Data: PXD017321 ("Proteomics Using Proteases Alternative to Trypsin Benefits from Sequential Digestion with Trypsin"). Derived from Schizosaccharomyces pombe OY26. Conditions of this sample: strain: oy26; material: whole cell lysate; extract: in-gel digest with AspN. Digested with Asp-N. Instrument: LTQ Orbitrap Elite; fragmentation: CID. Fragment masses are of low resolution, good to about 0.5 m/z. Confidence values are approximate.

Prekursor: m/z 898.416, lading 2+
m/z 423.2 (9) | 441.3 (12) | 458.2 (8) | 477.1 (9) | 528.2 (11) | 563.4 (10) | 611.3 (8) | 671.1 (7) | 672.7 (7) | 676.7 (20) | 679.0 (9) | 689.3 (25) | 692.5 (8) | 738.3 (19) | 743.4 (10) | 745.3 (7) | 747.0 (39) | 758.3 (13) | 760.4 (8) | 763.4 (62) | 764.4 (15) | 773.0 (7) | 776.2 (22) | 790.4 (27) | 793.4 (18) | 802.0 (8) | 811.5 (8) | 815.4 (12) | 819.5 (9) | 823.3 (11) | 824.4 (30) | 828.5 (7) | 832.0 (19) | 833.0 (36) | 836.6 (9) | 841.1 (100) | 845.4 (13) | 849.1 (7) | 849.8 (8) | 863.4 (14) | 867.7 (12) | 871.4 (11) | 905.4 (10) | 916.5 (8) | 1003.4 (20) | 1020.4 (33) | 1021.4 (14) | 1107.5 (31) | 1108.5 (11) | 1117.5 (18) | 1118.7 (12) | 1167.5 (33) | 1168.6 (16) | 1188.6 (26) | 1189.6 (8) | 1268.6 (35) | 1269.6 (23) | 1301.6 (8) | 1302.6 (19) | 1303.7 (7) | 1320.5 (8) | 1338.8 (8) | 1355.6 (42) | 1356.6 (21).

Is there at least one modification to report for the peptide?
No modification to report.

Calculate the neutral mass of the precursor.
1794.817 Da, which is the difference m/z − 1.00728 multiplied by 2.

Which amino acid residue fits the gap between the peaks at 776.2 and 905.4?
The observed gap, 129.2, agrees with the residue mass of glutamate (E), 129.0.

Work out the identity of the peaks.
- 763.4: y6
- 1020.4: y8
- 1167.5: y9
- 1268.6: y10
- 1355.6: y11
- 747.0: y12^2+
- 790.4: y13^2+
- 841.1: y14^2+
- 528.2: b5
- 776.2: b7
- 905.4: b8
- 745.3: y6-H2O
- 1003.4: y8-NH3
- 423.2: b4-H2O
- 611.3: b6-H2O
- 758.3: b7-H2O
- 764.4: y6 13C
- 1021.4: y8 13C
- 1168.6: y9 13C
- 1269.6: y10 13C
- 1356.6: y11 13C

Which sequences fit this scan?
{"DTSHSTFEKSLQERM": 0.99}

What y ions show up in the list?
y6, y8, y9, y10, y11, y12, y13 and y14.

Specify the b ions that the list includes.
b5, b7 and b8.

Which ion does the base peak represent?
mz=841.1; ion=y14^2+; description=the last 14 residues (TSHSTFEKSLQERM), charge 2+

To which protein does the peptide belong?
Putative coatomer subunit alpha (SPBPJ4664.04, Q96WV5), residues 819 to 833.